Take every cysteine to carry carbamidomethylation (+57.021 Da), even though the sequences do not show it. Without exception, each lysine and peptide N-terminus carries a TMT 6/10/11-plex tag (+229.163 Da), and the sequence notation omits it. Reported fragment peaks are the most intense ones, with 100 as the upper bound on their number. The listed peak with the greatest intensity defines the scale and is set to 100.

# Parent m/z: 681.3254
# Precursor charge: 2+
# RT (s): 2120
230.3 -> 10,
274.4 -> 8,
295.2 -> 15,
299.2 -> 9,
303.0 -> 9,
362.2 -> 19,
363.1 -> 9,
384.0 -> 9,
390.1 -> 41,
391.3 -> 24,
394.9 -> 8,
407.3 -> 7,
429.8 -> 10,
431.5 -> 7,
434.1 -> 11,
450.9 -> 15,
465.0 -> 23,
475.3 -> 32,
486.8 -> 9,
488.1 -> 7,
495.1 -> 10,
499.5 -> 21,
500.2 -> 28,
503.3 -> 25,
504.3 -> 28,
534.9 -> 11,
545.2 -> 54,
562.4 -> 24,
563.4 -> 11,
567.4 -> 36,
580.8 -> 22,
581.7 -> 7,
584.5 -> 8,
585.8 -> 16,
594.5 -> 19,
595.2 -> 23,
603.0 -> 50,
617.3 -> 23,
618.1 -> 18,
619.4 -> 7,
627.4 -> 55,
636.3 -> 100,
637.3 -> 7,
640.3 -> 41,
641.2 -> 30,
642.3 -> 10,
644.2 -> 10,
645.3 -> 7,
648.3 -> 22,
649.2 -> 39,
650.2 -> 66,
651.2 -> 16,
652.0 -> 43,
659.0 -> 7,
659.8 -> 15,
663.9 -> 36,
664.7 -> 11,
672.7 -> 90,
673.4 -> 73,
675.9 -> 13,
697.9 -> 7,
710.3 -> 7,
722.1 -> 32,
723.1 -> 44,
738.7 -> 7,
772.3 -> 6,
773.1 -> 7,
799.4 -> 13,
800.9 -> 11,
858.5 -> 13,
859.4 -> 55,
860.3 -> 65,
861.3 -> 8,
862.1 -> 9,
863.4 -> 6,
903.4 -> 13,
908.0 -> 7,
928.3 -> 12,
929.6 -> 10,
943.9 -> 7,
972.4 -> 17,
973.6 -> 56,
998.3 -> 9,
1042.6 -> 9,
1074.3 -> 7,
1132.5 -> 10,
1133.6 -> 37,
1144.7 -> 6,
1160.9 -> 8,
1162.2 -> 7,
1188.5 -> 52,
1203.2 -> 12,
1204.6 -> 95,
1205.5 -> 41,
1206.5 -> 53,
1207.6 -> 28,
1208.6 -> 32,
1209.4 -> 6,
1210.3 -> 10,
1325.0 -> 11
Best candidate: CIHCGACVR
Reliability: 0.99
Alternatives: n/a
Modified residues: only the fixed ones | Formula: C51[13C]4H93N18[15N]O15S3 | Calculated mass: 1360.6365 Da | Backbone bonds with an ion: 5 of 8 | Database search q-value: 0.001 | Protein: 4Fe-4S dicluster domain-containing protein (PAPYR_4505, A0ABQ8UKW8) | Location: 227-235 | Species: Paratrimastix pyriformis | Neutral mass: 1360.636 Da | Stretches of unproven order: G5-A6, C7-R9
Assignments: {"precursor-H2O++": 672.7, "y7": 859.4, "b3": 640.3, "b1": 390.1, "y6": 722.1, "a2": 475.3, "b2": 503.3, "y5": 562.4, "a1": 362.2, "y8": 972.4, "b6": 928.3, "y5 isotope": 563.4, "y3": 434.1, "y8++": 486.8, "y4-NH3": 488.1, "a4": 772.3}

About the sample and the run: The sample material stems from Paratrimastix pyriformis. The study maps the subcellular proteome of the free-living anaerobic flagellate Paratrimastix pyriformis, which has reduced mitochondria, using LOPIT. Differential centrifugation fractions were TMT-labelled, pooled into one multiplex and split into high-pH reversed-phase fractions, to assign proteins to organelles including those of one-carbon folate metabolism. Recorded for this sample: material: cells; tmt channels: differential centrifugation subcellular fractions (LOPIT). The peptides result from digestion with trypsin. Acquired on Orbitrap Fusion with CID. MS2 resolution: low (0.5 m/z tolerance).